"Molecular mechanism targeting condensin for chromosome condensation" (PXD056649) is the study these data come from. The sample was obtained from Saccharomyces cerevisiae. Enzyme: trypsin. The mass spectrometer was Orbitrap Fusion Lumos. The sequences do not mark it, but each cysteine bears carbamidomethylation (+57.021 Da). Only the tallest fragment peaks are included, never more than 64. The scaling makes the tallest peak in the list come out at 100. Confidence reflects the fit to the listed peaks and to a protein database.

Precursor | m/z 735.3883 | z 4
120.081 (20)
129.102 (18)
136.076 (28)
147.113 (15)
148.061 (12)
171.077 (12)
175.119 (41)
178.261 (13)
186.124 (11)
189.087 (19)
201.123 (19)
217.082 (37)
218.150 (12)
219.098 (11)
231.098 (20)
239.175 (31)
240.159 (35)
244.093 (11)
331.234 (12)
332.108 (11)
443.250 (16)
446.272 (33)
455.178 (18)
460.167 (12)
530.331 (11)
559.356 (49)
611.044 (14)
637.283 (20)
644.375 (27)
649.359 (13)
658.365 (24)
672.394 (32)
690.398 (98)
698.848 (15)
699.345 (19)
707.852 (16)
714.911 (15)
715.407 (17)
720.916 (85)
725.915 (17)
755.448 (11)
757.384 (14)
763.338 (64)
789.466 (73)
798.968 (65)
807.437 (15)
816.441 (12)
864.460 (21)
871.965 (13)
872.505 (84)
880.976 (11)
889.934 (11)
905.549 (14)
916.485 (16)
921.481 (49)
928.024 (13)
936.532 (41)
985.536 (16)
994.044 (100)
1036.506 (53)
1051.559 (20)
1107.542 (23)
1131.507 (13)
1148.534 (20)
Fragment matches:
y1: 147.11
y2: 218.15
y3: 331.23
y5: 530.33
y6: 644.38
y7: 807.44
y8: 864.46
y9: 921.48
y10: 1036.51
y11: 1107.54
b6: 755.45
b12++: 658.37
b13++: 714.91
b17++: 880.98
b18++: 916.49
y1-H2O: 129.10
y2-NH3: 201.12
b12-H2O++: 649.36
b17-H2O++: 871.97
int ADG: 244.09
immonium Y: 136.08
b13++ 13C: 715.41
ID: RKEELVSTLTTGISSTGAADGGYNAQLAK
Match probability: 90%
Mods: none
Calculated monoisotopic mass: 2937.5043 Da
Explained intensity: 25%
Species: Saccharomyces cerevisiae
Order taken from the database: R1-V6, S7-G12, S14-G17, A25-Q26